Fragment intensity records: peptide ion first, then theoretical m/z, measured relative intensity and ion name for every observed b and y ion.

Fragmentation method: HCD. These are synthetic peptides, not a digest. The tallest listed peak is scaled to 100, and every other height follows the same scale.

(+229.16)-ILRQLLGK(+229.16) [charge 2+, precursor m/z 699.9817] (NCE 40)
```text
343.25=100 = b1
376.28=69 = y1
427.29=4 = b5²⁺
433.30=92 = y2
456.34=49 = b2
472.32=11 = y6²⁺
483.84=4 = b6²⁺
528.86=14 = y7²⁺
546.38=65 = y3
612.44=56 = b3
659.47=48 = y4
740.50=21 = b4
787.52=54 = y5
853.58=12 = b5
943.62=10 = y6
966.67=19 = b6
1023.69=24 = b7
1056.71=18 = y7
```

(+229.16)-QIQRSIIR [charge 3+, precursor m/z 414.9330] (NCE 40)
```text
175.12=100 = y1
288.20=19 = y2
322.71=1 = y5²⁺
358.23=74 = b1
378.24=20 = b4²⁺
386.74=2 = y6²⁺
401.29=12 = y3
421.76=18 = b5²⁺
471.31=22 = b2
478.30=9 = b6²⁺
488.32=33 = y4
599.37=9 = b3
772.48=2 = y6
885.56=3 = y7
```

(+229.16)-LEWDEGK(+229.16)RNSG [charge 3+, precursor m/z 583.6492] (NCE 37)
```text
163.07=2 = y2
343.25=11 = b1
424.25=22 = y6²⁺
433.22=2 = y4
472.30=22 = b2
488.77=100 = y7²⁺
546.29=3 = y8²⁺
639.33=14 = y9²⁺
658.38=10 = b3
658.87=8 = b7²⁺
703.85=12 = y10²⁺
773.40=67 = b4
847.49=2 = y6
902.45=8 = b5
976.54=3 = y7
1091.56=1 = y8
1277.64=2 = y9
```

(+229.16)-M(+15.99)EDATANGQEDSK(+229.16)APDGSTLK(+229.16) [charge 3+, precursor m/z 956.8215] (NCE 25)
```text
731.44=100 = y10²⁺
734.46=67 = y5
926.44=33 = b13²⁺
946.54=67 = y7
961.96=67 = b14²⁺
1068.00=100 = b16²⁺
1124.59=67 = y18²⁺
```

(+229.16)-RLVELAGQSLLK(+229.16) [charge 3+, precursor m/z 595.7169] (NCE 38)
```text
193.64=3 = b1²⁺
245.18=2 = y2²⁺
299.72=3 = b3²⁺
364.24=30 = b4²⁺
376.28=84 = y1
386.27=5 = b1
420.78=20 = b5²⁺
456.30=24 = b6²⁺
484.81=18 = b7²⁺
489.36=100 = y2
548.84=54 = b8²⁺
592.35=43 = b9²⁺
598.42=3 = b3
602.44=39 = y3
648.90=12 = b10²⁺
689.48=55 = y4
705.44=5 = b11²⁺
727.47=13 = b4
817.53=4 = y5
840.55=9 = b5
874.56=12 = y6
911.59=8 = b6
945.59=6 = y7
968.61=17 = b7
1096.67=4 = b8
1183.70=5 = b9
```

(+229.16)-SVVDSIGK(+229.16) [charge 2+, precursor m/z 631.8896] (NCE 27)
```text
317.20=20 = b1
376.28=8 = y1
416.27=27 = b2
433.30=28 = y2
515.34=26 = b3
546.38=11 = y3
630.37=100 = b4
633.41=95 = y4
717.40=13 = b5
748.44=22 = y5
830.48=11 = b6
847.51=18 = y6
887.50=5 = b7
946.58=8 = y7
```

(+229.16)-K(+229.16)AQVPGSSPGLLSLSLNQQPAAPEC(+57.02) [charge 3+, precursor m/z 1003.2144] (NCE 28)
```text
179.05=12 = y1
308.09=5 = y2
405.14=100 = y3
443.30=5 = b4²⁺
476.18=12 = y4
563.85=1 = b7²⁺
587.43=2 = b1
607.37=8 = b8²⁺
644.27=36 = y6
684.41=2 = b10²⁺
740.95=10 = b11²⁺
772.33=2 = y7
786.52=3 = b3
797.49=18 = b12²⁺
841.01=10 = b13²⁺
885.59=19 = b4
897.55=9 = b14²⁺
941.06=14 = b15²⁺
997.61=3 = b16²⁺
1054.63=10 = b17²⁺
1118.66=15 = b18²⁺
1126.70=2 = b7
1182.69=52 = b19²⁺
1213.73=6 = b8
1266.73=12 = b21²⁺
1302.25=22 = b22²⁺
1593.97=3 = b12
```

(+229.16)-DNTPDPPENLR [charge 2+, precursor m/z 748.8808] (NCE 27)
```text
175.12=1 = y1
345.20=2 = b1
402.25=2 = y3
459.24=1 = b2
560.29=4 = b3
725.39=100 = y6
772.37=92 = b5
```

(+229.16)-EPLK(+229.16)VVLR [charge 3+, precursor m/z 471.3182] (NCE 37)
```text
175.12=70 = y1
288.20=5 = y2
359.21=44 = b1
387.27=4 = y3
422.30=3 = y5²⁺
456.27=6 = b2
463.81=76 = b4²⁺
478.84=2 = y6²⁺
486.34=5 = y4
513.34=73 = b5²⁺
527.37=100 = y7²⁺
562.88=67 = b6²⁺
619.42=29 = b7²⁺
843.60=2 = y5
1053.73=5 = y7
```